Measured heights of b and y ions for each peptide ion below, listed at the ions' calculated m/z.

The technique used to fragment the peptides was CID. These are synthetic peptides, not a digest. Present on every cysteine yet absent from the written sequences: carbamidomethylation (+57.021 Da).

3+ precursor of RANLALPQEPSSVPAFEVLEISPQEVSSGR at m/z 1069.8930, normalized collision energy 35
<peaks>
[406.204, 30] "y4+"
[505.273, 20] "y5+"
[526.310, 20] "b5+"
[634.315, 20] "y6+"
[639.394, 180] "b6+"
[682.370, 20] "b13++"
[762.374, 20] "y7+"
[838.928, 20] "y15++"
[839.949, 20] "b16++"
[859.427, 590] "y8+"
[864.505, 20] "b8+"
[904.471, 40] "b17++"
[922.973, 70] "y17++"
[946.459, 1000] "y9+"
[954.005, 140] "b18++"
[993.548, 100] "b9+"
[1010.547, 210] "b19++"
[1059.543, 150] "y10+"
[1075.068, 70] "b20++"
[1108.066, 70] "y21++"
[1131.610, 770] "b21++"
[1172.587, 10] "y22++"
[1175.126, 480] "b22++"
[1177.632, 20] "b11+"
[1188.585, 180] "y11+"
[1264.664, 10] "b12+"
[1285.143, 200] "y24++"
[1287.682, 10] "b24++"
[1301.670, 80] "y12+"
[1341.685, 10] "y25++"
[1352.203, 40] "b25++"
[1363.733, 140] "b13+"
[1400.738, 20] "y13+"
[1401.737, 120] "b26++"
[1445.253, 30] "b27++"
[1488.769, 10] "b28++"
[1529.781, 10] "y14+"
[1844.939, 30] "y17+"
</peaks>

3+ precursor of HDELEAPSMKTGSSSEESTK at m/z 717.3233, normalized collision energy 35
<peaks>
[248.160, 10] "y2+"
[253.093, 200] "b2+"
[335.193, 90] "y3+"
[348.153, 10] "b6++"
[382.136, 90] "b3+"
[384.175, 20] "y7++"
[427.691, 20] "y8++"
[440.196, 20] "b8++"
[456.201, 10] "y9++"
[464.235, 100] "y4+"
[495.220, 140] "b4+"
[505.716, 20] "b9++"
[506.725, 60] "y10++"
[570.773, 130] "y11++"
[593.278, 60] "y5+"
[620.287, 250] "b11++"
[624.262, 440] "b5+"
[636.293, 40] "y12++"
[648.798, 100] "b12++"
[679.809, 70] "y13++"
[680.310, 140] "y6+"
[692.314, 70] "b13++"
[695.299, 650] "b6+"
[728.335, 230] "y14++"
[763.854, 650] "y15++"
[767.342, 150] "y7+"
[779.346, 20] "b15++"
[792.352, 30] "b7+"
[828.375, 220] "y16++"
[843.867, 70] "b16++"
[854.374, 180] "y8+"
[879.384, 110] "b8+"
[884.917, 370] "y17++"
[908.389, 110] "b17++"
[911.395, 660] "y9+"
[949.438, 800] "y18++"
[951.905, 50] "b18++"
[1002.429, 60] "b19++"
[1006.952, 910] "y19++"
[1010.425, 420] "b9+"
[1012.443, 1000] "y10+"
[1138.520, 120] "b10+"
[1140.538, 140] "y11+"
[1271.578, 20] "y12+"
[1358.610, 20] "y13+"
[1455.663, 50] "y14+"
</peaks>

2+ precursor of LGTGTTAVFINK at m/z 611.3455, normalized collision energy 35
<peaks>
[261.156, 60] "y2+"
[272.160, 10] "b3+"
[374.240, 50] "y3+"
[521.308, 180] "y4+"
[526.293, 30] "y10++"
[531.277, 10] "b6+"
[554.803, 30] "y11++"
[602.314, 1000] "b7+"
[620.377, 80] "y5+"
[691.414, 100] "y6+"
[701.383, 30] "b8+"
[792.461, 130] "y7+"
[848.451, 20] "b9+"
[893.509, 50] "y8+"
[950.531, 60] "y9+"
[961.535, 30] "b10+"
[1051.578, 20] "y10+"
[1075.578, 10] "b11+"
[1108.600, 20] "y11+"
</peaks>

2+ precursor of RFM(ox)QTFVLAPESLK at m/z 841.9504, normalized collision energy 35
<peaks>
[347.229, 83] "y3+"
[555.792, 125] "b9++"
[573.324, 583] "y5+"
[644.361, 208] "y6+"
[757.445, 125] "y7+"
[827.387, 83] "b6+"
[856.514, 42] "y8+"
[926.455, 167] "b7+"
[1039.539, 333] "b8+"
[1110.576, 1000] "b9+"
[1336.672, 125] "b11+"
[1423.704, 42] "b12+"
[1536.788, 83] "b13+"
</peaks>

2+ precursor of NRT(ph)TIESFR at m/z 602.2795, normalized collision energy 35
<peaks>
[409.219, 50] "y3+"
[452.165, 20] "b3+"
[538.262, 40] "y4+"
[545.258, 170] "y8++"
[553.213, 1000] "b4+"
[651.346, 10] "y5+"
[752.394, 50] "y6+"
[795.340, 20] "b6+"
</peaks>

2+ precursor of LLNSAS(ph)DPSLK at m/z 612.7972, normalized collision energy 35
<peaks>
[227.175, 120] "b2+"
[280.158, 30] "y5++"
[341.218, 60] "b3+"
[347.229, 20] "y3+"
[363.657, 20] "y6++"
[399.176, 50] "y7++"
[428.250, 100] "b4+"
[442.692, 40] "y8++"
[444.282, 1000] "y4+"
[499.287, 300] "b5+"
[556.255, 590] "y10++"
[559.309, 260] "y5+"
[666.286, 50] "b6+"
[726.307, 20] "y6+"
[781.313, 510] "b7+"
[797.344, 20] "y7+"
[884.376, 60] "y8+"
[965.398, 10] "b9+"
[998.419, 260] "y9+"
[1078.482, 70] "b10+"
</peaks>

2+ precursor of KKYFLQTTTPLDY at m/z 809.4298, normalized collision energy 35
<peaks>
[297.108, 30] "y2+"
[420.261, 20] "b3+"
[507.245, 370] "y4+"
[567.329, 60] "b4+"
[604.837, 20] "b10++"
[608.293, 100] "y5+"
[661.379, 140] "b11++"
[680.413, 130] "b5+"
[709.340, 80] "y6+"
[718.893, 1000] "b12++"
[909.519, 70] "b7+"
[938.447, 40] "y8+"
[1010.567, 100] "b8+"
[1051.531, 30] "y9+"
[1111.615, 640] "b9+"
[1198.599, 10] "y10+"
[1321.751, 30] "b11+"
[1361.662, 20] "y11+"
[1489.757, 20] "y12+"
</peaks>

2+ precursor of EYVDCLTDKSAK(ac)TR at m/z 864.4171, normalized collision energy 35
<peaks>
[276.167, 70] "y2+"
[293.113, 50] "b2+"
[392.182, 10] "b3+"
[446.272, 100] "y3+"
[474.759, 40] "y8++"
[507.209, 50] "b4+"
[517.309, 180] "y4+"
[531.301, 30] "y9++"
[604.341, 480] "y5+"
[606.266, 10] "b10++"
[611.316, 900] "y10++"
[641.785, 30] "b11++"
[667.239, 50] "b5+"
[668.830, 350] "y11++"
[718.364, 370] "y12++"
[732.436, 1000] "y6+"
[780.323, 90] "b6+"
[799.896, 400] "y13++"
[847.463, 470] "y7+"
[881.371, 20] "b7+"
[948.511, 660] "y8+"
[996.398, 220] "b8+"
[1061.595, 280] "y9+"
[1124.493, 30] "b9+"
[1211.525, 50] "b10+"
[1221.626, 170] "y10+"
[1282.562, 30] "b11+"
[1336.653, 200] "y11+"
[1435.721, 30] "y12+"
[1452.667, 50] "b12+"
[1553.715, 30] "b13+"
</peaks>